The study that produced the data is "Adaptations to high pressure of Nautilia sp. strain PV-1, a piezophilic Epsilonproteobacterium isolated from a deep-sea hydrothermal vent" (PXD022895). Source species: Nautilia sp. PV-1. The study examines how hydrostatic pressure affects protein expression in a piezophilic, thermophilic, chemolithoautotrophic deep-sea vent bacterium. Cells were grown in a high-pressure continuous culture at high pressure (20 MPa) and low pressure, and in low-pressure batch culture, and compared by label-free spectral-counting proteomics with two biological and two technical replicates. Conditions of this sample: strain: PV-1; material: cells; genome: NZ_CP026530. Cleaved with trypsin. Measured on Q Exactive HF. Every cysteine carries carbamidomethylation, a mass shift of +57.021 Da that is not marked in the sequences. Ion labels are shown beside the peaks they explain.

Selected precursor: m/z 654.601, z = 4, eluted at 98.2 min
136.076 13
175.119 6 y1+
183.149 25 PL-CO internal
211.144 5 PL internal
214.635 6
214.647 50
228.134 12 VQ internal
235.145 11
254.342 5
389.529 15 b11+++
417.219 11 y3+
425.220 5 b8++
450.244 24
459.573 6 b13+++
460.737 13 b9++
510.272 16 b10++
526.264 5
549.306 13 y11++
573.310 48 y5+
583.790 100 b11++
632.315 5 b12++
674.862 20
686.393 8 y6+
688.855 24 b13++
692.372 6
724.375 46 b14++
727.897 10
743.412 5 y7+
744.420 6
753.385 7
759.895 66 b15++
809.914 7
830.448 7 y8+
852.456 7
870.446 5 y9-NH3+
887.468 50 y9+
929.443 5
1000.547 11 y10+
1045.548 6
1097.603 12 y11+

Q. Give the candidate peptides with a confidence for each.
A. RLENAGAHAVM[Oxidation]PLAAPIGSGLGVQNR
Certainty: 0.99